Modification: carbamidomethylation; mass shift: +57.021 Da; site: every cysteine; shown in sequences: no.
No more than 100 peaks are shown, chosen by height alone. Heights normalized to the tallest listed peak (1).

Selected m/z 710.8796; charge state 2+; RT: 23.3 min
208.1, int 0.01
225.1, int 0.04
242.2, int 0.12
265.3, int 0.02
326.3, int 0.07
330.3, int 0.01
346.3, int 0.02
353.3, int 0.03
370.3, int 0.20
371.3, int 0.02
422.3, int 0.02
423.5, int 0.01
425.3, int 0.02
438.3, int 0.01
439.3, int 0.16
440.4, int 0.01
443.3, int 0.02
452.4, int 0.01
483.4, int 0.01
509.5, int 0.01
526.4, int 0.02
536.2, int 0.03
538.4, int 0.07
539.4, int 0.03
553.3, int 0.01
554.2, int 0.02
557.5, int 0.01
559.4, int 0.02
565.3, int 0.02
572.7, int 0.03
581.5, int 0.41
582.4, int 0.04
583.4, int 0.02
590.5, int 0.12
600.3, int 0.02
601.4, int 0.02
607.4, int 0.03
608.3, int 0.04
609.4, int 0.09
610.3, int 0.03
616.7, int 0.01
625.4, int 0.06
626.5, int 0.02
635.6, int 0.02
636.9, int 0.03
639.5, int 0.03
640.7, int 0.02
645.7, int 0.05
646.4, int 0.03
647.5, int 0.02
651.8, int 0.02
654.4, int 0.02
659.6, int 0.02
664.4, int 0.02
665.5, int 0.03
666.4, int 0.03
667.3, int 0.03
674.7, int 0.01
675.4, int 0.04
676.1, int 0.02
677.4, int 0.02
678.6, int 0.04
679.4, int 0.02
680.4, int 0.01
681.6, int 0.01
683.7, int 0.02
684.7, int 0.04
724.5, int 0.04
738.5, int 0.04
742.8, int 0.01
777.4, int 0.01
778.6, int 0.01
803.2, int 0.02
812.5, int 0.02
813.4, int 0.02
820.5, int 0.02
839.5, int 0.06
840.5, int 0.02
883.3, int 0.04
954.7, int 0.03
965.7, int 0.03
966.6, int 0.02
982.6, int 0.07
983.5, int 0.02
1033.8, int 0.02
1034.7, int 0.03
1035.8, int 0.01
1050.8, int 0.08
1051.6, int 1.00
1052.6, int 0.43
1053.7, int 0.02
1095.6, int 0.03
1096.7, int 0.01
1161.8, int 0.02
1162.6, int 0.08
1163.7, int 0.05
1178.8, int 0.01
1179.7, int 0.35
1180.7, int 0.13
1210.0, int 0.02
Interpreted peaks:
326.3 → y3
439.3 → y4
538.4 → y5
609.4 → y6
738.5 → y7
839.5 → y8
1051.6 → y10
526.4 → y10(2+)
1179.7 → y11
590.5 → y11(2+)
242.2 → b2
370.3 → b3
582.4 → b5
982.6 → b9
1095.6 → b10
1162.6 → y11-NH3
581.5 → y11-H2O(2+)
225.1 → b2-NH3
353.3 → b3-NH3
665.5 → b6-H2O
666.4 → b6-NH3
371.3 → b3 isotope
440.4 → y4 isotope
539.4 → y5 isotope
583.4 → b5 isotope
610.3 → y6 isotope
840.5 → y8 isotope
983.5 → b9 isotope
1052.6 → y10 isotope
1096.7 → b10 isotope
1163.7 → y11-NH3 isotope
1180.7 → y11 isotope
Match: LQQPDTEAVLNGK(+8) [confident]
Modifications: a heavy SILAC label on K13
Precursor mass error: -0.2 ppm
Cleavages seen: 8 of 12
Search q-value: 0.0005
Precursor neutral mass: 1419.745 Da
Order not fixed by the main ion series: L1-Q2, P4-D5, N11-K13

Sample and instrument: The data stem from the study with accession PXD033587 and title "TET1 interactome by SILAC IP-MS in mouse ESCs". Organism(s): Mus musculus. Sample conditions: material: embryonic stem cells; silac mix: empty vector IP (light) vs Tet1 FLAG IP (heavy). Digest: trypsin. The measurements used LTQ Orbitrap Velos as the mass spectrometer and CID for fragmentation. Fragment tolerance: 0.5 m/z.